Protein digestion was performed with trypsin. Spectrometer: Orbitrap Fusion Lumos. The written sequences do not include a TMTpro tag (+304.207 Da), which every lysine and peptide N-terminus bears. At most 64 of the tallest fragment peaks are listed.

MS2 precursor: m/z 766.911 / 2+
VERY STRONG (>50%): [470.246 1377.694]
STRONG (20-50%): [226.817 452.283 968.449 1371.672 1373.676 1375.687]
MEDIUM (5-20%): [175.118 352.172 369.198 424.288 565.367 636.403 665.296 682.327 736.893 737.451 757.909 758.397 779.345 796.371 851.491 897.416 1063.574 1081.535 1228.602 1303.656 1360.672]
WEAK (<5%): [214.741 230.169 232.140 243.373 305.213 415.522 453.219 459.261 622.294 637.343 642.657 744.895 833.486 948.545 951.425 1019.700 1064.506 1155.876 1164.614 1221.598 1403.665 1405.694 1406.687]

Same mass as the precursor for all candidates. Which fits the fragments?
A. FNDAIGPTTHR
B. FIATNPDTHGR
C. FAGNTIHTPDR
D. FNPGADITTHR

FIATNPDTHGR, option B.

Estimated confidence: very strong
Annotation: 175.118 is y1 +R, 232.140 is y2 +G, 369.198 is y3 +H, 470.246 is y4 +T, 682.327 is y6 +PD, 796.371 is y7 +N, 897.416 is y8 +T, 968.449 is y9 +A, 1081.535 is y10 +I, 452.283 is b1 +F, 565.367 is b2 +I, 636.403 is b3 +A, 737.451 is b4 +T, 851.491 is b5 +N, 948.545 is b6 +P, 1063.574 is b7 +D, 1164.614 is b8 +T, 352.172 is y3-NH3, 453.219 is y4-NH3, 665.296 is y6-NH3, 779.345 is y7-NH3, 951.425 is y9-NH3, 1064.506 is y10-NH3, 833.486 is b5-H2O, 424.288 is a1, 757.909 is parent-H2O++, 758.397 is parent-NH3++, 305.213 is tag ion